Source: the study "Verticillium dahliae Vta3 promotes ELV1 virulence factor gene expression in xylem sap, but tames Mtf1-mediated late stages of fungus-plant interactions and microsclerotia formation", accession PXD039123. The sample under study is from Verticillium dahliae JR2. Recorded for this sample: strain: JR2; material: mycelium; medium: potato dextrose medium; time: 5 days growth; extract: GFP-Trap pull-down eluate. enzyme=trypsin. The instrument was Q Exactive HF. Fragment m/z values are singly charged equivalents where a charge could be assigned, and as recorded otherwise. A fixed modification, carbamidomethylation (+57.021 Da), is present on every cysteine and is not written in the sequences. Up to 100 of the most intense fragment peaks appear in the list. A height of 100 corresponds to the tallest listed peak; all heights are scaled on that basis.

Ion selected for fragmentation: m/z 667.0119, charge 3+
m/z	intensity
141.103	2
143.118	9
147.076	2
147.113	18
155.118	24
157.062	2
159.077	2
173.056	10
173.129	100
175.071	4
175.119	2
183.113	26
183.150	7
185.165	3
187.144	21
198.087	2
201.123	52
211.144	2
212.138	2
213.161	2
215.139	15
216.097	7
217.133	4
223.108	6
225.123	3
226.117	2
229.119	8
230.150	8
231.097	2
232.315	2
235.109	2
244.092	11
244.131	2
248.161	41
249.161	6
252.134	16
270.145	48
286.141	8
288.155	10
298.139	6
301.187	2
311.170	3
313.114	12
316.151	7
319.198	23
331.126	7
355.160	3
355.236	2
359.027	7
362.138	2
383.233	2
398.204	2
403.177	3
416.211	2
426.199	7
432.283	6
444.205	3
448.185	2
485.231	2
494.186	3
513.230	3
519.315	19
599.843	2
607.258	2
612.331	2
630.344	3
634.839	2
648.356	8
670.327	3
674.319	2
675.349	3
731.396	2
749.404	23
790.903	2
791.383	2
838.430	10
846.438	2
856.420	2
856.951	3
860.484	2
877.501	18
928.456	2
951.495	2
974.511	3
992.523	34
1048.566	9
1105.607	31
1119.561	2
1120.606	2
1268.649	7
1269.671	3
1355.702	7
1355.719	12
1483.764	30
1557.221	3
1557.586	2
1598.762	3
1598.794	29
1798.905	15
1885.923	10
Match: LSSLDGASYLDKTESLATK (prob. 99%)
Modifications: none; Chemical formula: C86H143N21O33; Calculated monoisotopic mass: 1998.0157 Da; Error: -0.9 ppm; Intensity explained: 71%; Cleavages seen: 17 of 18; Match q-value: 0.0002; Species: Verticillium dahliae; Neutral mass: 1998.014 Da; Stretches of unproven order: G6-A7
Marked peaks:
a2 173.129
b2 201.123
b3-H2O 270.145
y2 248.161
y9 992.523
y10 1105.607
y14 1483.764
y15 1598.794
b2-H2O 183.113
y7 749.404
y3 319.198
y5 519.315
y8 877.501
y1 147.113
y17 1798.905
internal-DGA 244.092
b3 288.155
y18 1885.923
internal-DG 173.056
internal-LD 229.119
y2-H2O 230.150
internal-LDG 286.141
y6 648.356
y12 1355.702
internal-SLD 316.151
internal-DGAS 331.126
internal-GAS 216.097
internal-SLD-H2O 298.139
y4 432.283
internal-SS 175.071
y6-H2O 630.344
y9-H2O 974.511
y3-H2O 301.187
internal-SS-CO 147.076
internal-SS-H2O 157.062
internal-AS 159.077
y7-H2O 731.396
y15-NH3++ 791.383
b4-H2O 383.233
y15-H2O++ 790.903
internal-GAS-H2O 198.087
y11++ 634.839
internal-DK 244.131
y8-NH3 860.484
internal-TE 231.097